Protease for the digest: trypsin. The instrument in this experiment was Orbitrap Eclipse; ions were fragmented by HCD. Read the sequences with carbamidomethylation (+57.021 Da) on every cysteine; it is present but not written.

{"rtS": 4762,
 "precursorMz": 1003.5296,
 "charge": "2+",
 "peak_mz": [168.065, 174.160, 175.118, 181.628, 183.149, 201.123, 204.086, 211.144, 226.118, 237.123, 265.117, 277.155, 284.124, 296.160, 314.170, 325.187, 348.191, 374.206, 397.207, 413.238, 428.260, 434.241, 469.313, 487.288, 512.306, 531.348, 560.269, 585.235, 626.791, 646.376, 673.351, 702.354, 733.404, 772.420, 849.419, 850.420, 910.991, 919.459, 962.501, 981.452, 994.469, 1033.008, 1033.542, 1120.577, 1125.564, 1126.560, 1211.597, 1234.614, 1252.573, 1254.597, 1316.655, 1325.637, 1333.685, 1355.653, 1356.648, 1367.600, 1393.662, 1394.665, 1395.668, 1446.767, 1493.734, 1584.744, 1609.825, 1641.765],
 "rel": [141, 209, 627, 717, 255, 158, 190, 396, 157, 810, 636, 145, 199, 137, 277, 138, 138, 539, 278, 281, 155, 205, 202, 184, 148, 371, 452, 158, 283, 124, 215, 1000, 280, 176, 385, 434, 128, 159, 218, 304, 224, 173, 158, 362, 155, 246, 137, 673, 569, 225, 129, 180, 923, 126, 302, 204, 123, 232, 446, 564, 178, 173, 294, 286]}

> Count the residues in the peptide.
It has 19 residues.

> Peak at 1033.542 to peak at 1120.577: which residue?
The residue matching the gap of 87.035 is serine (S), residue mass 87.032.

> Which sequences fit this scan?
GEPLYIVNSSNVSDGTLLK
Probability correct: 0.99

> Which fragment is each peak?
284.124 b3, 374.206 int. PLY, 397.207 b4, 487.288 int. PLYI, 531.348 y5, 560.269 b5, 646.376 y6, 673.351 b6, 733.404 y7, 772.420 b7, 1033.542 y10, 1120.577 y11, 1234.614 y12, 1316.655 y13-NH3, 1333.685 y13, 1446.767 y14, 1609.825 y15

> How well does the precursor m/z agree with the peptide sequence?
Computed m/z 1003.5257, giving +3.9 ppm error.

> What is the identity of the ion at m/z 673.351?
m/z: 673.351 | Ion: b6 | Description: the first 6 residues (GEPLYI), charge 1+

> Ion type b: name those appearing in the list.
b3, b4, b5, b6 and b7.

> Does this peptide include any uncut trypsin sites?
The peptide contains none.